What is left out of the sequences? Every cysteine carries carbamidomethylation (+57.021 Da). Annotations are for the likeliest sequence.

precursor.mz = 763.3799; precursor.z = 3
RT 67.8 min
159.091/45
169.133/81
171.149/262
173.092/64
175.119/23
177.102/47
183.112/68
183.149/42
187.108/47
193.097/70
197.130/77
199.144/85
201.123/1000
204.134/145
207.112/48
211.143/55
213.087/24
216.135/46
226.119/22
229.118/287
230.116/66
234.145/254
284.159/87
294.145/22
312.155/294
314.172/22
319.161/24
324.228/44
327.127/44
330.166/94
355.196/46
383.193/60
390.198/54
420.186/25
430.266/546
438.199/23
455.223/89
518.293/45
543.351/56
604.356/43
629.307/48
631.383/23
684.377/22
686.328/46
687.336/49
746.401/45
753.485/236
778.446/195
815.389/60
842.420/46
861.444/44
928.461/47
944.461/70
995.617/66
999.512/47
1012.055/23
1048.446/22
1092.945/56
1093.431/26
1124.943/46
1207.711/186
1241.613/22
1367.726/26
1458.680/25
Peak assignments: 201.123: a(2), 430.266: y(4), 312.155: b(3)-H2O, 229.118: b(2), 234.145: y(2), 753.485: y(7), 1207.711: y(11), 330.166: b(3), 455.223: int PDNK, 284.159: int PVS, 169.133: int PV-CO, 197.130: int PV, 944.461: y(17)^2+, 230.116: int TAG, 995.617: y(9), 173.092: int TA, 383.193: b(4)-H2O, 543.351: y(5), 211.143: int PL, 187.108: int VS, 216.135: y(2)-H2O, 842.420: y(15)^2+, 324.228: int PLL, 327.127: int PDN, 604.356: y(11)^2+, 183.149: int PL-CO, 1367.726: y(12), 213.087: int PD, 684.377: y(12)^2+
Proposed peptide: DLTAGFDNSCPDNKPLLPVSK (99%)
Chemical formula: C99H158N26O34S | Bonds covered: 11 of 20 | Measured neutral mass: 2287.118 Da

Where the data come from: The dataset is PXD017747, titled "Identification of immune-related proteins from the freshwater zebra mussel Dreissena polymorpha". Origin (species): Dreissena polymorpha. Enzyme: trypsin. Instrument of acquisition: Q Exactive HF.